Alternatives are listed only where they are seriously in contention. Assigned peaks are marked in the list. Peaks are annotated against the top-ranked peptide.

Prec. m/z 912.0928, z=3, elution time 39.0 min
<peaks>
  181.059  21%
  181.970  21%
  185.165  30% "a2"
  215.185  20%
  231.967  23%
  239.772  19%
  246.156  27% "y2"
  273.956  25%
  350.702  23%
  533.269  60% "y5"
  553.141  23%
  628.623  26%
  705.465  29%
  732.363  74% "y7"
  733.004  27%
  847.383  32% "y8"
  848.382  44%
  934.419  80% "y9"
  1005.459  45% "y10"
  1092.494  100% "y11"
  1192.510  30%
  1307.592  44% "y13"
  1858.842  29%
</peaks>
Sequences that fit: {"VIEDGIVSIEDAGESQSASDAQSAEAR": "highly likely"}
Theoretical neutral mass: 2733.2577 Da; Error: -0.4 ppm; Bond coverage: 8 of 26; Source protein: SHOCT domain-containing protein (CT0790, Q8KE99); Protein positions: 70-96; Protein's organism: Chlorobaculum tepidum; Precursor neutral mass: 2733.257 Da

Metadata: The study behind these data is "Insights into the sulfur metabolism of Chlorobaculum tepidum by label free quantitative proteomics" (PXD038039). Species sampled: Chlorobaculum tepidum TLS. Enzymatic digestion was performed using trypsin. Which fragmentation method? HCD.